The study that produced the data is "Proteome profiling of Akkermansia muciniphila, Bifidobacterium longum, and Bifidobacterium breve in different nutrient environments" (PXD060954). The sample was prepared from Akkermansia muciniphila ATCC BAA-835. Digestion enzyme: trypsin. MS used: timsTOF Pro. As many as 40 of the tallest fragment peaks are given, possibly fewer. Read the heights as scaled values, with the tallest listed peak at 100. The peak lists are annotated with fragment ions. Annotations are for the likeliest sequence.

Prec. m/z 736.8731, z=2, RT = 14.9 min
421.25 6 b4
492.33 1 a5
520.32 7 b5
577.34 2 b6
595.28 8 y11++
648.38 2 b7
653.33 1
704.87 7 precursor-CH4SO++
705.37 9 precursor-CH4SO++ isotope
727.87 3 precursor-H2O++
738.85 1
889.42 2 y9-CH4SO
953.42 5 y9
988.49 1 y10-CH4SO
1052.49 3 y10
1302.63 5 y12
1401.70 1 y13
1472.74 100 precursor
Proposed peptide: AVIHVGAATETEM(+15.99)K, firm
Molecular formula: C62H105N17O22S; Mass error: -1.7 ppm; Cleavages seen: 7 of 13; Cleavage: one end was not made by the enzyme